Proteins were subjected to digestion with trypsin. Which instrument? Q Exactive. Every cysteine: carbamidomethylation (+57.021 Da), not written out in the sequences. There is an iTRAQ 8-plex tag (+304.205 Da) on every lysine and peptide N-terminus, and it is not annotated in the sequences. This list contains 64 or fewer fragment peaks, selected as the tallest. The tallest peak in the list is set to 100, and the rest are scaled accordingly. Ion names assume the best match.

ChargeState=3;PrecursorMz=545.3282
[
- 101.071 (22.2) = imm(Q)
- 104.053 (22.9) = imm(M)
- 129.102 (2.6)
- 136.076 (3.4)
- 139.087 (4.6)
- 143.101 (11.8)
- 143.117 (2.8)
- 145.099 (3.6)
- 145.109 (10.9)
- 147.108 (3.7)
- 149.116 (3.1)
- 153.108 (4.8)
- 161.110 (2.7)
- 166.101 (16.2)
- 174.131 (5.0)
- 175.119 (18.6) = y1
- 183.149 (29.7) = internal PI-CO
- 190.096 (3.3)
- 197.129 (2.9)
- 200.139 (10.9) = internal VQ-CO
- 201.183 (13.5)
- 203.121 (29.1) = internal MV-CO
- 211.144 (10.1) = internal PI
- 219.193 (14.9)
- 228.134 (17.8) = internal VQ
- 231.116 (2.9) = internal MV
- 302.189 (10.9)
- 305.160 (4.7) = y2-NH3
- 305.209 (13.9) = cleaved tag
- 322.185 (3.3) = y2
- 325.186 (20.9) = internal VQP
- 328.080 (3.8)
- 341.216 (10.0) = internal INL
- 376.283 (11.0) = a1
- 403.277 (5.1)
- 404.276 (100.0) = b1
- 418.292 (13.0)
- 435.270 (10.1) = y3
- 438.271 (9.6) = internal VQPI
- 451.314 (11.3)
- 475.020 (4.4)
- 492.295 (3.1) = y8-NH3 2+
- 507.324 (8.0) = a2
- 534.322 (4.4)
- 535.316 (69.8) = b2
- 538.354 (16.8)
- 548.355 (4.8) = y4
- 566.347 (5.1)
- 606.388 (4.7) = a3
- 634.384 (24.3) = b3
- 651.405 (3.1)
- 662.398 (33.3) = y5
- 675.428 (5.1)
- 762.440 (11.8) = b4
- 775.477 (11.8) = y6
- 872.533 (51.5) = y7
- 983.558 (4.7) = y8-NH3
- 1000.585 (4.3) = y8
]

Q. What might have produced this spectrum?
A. VMVQPINLIFR - 99%

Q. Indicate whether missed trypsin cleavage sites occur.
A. None.

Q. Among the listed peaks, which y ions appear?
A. y1, y2, y3, y4, y5, y6, y7 and y8.

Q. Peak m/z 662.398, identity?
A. m/z 662.398 is assigned as y5, that is, the last 5 residues (NLIFR), charge 1+.